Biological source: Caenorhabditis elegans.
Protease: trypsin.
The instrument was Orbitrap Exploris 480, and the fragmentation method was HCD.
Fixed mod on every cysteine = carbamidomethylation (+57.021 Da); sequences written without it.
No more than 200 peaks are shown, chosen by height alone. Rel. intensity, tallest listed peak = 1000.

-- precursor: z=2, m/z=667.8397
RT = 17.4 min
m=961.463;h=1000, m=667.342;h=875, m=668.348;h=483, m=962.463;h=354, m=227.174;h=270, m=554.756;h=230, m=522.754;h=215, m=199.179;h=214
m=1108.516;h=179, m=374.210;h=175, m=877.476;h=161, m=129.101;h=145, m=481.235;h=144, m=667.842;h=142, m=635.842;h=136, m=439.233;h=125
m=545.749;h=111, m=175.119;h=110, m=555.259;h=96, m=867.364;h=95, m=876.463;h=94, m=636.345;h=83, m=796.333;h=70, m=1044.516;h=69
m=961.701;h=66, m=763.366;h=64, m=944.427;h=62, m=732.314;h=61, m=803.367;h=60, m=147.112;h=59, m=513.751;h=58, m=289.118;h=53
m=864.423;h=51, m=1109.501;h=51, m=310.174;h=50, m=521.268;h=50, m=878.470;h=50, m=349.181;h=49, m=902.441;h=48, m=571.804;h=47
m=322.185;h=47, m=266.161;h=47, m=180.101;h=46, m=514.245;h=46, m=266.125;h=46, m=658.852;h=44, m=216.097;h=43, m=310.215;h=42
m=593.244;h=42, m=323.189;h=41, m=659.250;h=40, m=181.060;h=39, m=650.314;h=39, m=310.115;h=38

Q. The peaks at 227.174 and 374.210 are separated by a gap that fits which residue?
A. The match is methionine (M) with oxidation: gap 147.036, residue mass 147.035.

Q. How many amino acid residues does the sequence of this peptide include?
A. Residue count: 12.

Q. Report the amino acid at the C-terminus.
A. Arginine, symbol R.

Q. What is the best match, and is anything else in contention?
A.
1) LIM(ox)PTNQTASSR (99%)

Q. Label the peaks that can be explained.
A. 175.119 y1, 199.179 a2, 216.097 internal TN, 227.174 b2, 349.181 y3, 374.210 b3, 481.235 y9 2+, 521.268 y5, 522.754 y10-CH4SO 2+, 545.749 y10-H2O 2+, 554.756 y10 2+, 555.259 y10 2+ isotope, 635.842 precursor-CH4SO 2+, 636.345 precursor-CH4SO 2+ isotope, 667.842 precursor 2+, 763.366 y7, 864.423 y8, 944.427 y9-NH3, 961.463 y9, 962.463 y9 isotope, 1108.516 y10

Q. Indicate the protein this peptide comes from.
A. Uncharacterized protein ZK688.5 (ZK688.5, P34675), residues 784 to 795 (other genes whose proteins hold it: 1).

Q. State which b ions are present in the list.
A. b2 and b3.

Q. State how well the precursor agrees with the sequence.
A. Error in ppm: -0.9 (calculated m/z 667.8403).